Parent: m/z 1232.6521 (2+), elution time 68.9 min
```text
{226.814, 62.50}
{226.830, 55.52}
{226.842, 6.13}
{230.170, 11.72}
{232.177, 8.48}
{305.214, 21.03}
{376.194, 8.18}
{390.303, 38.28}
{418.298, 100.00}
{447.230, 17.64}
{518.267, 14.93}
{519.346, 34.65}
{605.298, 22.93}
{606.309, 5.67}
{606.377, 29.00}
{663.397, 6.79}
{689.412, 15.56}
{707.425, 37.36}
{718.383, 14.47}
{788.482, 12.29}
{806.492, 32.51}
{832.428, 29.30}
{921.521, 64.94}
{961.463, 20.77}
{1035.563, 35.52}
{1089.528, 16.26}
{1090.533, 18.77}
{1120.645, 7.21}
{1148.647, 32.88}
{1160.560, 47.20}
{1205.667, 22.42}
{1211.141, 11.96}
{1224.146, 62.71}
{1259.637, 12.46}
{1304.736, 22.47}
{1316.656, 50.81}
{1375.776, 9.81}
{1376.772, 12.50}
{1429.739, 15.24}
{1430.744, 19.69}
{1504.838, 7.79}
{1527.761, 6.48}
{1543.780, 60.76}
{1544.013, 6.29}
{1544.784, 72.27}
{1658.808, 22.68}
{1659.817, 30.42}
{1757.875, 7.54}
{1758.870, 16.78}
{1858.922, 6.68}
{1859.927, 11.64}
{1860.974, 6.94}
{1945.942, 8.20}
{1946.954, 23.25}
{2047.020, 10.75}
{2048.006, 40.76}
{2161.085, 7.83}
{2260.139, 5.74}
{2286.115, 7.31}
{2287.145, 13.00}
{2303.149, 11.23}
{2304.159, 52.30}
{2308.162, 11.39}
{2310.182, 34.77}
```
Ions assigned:
- 376.194: y3 +NSR
- 447.230: y4 +A
- 518.267: y5 +A
- 605.298: y6 +S
- 718.383: y7 +L
- 832.428: y8 +N
- 961.463: y9 +E
- 1089.528: y10 +Q
- 1160.560: y11 +A
- 1259.637: y12 +V
- 1316.656: y13 +G
- 1429.739: y14 +L
- 1543.780: y15 +N
- 1658.808: y16 +D
- 1757.875: y17 +V
- 1858.922: y18 +T
- 1945.942: y19 +S
- 2047.020: y20 +T
- 418.298: b1 +(tmtpro)-L
- 519.346: b2 +T
- 606.377: b3 +S
- 707.425: b4 +T
- 806.492: b5 +V
- 921.521: b6 +D
- 1035.563: b7 +N
- 1148.647: b8 +L
- 1205.667: b9 +G
- 1304.736: b10 +V
- 1375.776: b11 +A
- 689.412: b4-H2O
- 788.482: b5-H2O
- 390.303: a1
- 1120.645: a8
- 1224.146: parent-NH3++
- 305.214: tag ion
- 1090.533: y10 13C
- 1376.772: b11 13C
- 1430.744: y14 13C
- 1544.784: y15 13C
- 1659.817: y16 13C
- 1859.927: y18 13C
Putative peptide: (tmtpro)-LTSTVDNLGVAQENLSAANSR
Certainty: near certain
Modified residues: a TMTpro tag on the N-terminus | Elemental formula: C96[13C]7H175N29[15N]2O38 | Calculated monoisotopic mass: 2463.2890 Da | Precursor error: +0.3 ppm | Cleavages seen: 18 of 20 | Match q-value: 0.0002

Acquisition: Sample origin: Bdellovibrio bacteriovorus HD100. Experimental condition: strain: HD100 and K-12 MG1655; material: cell pellet; genotype: wild type; medium: Ca/HEPES buffer. Protein digestion was performed with trypsin. MS instrument: Orbitrap Fusion Lumos.